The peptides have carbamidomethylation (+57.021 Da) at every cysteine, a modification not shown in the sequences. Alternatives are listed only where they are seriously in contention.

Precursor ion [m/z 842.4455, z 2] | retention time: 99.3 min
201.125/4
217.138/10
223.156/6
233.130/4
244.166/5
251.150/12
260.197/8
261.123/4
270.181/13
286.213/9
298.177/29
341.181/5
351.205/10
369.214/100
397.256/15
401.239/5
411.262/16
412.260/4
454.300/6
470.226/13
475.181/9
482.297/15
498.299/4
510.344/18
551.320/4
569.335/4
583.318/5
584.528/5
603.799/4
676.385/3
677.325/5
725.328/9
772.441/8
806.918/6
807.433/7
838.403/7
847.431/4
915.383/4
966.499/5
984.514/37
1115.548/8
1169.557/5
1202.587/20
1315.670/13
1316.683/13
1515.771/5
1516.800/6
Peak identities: {"260.197": "y2+", "397.256": "y3+", "510.344": "y4+", "772.441": "y6+", "984.514": "y8+", "1115.548": "y9+", "1202.587": "y10+", "1315.670": "y11+", "806.918": "y13++", "369.214": "b3+", "482.297": "b4+", "569.335": "b5+", "966.499": "y8-H2O+", "351.205": "b3-H2O+", "551.320": "b5-H2O+", "454.300": "a4+", "201.125": "internal IS", "223.156": "internal LH-CO", "251.150": "internal LH", "270.181": "internal PK(lac)-CO", "298.177": "internal PK(lac)", "401.239": "internal K(lac)IS", "411.262": "internal PK(lac)I", "475.181": "internal PDFD", "725.328": "internal PDFDLH", "1316.683": "y11+ 13C"}
Top candidate: APK(lac)ISMPDFDLHLK
Probability: 75%
Not ruled out: none of these - 25%

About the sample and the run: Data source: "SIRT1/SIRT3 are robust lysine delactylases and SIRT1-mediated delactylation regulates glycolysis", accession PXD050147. The sample is from Homo sapiens. The study asks whether the sirtuins SIRT1 and SIRT3 remove lysine lactylation (Kla) and which proteins they target. Proteins from wild-type, SIRT1 knockout and SIRT3 knockout HepG2 cells were digested, and lactylated or acetylated peptides were enriched with pan-specific antibodies and quantified. Conditions of this sample: strain: HepG2; material: cells; health: hepatoblastoma; genotype: SIRT1 knockout; extract: lysine lactylation peptide enrichment (pan anti-Kla). The proteins underwent trypsin digestion. Measured on Q Exactive HF (HCD).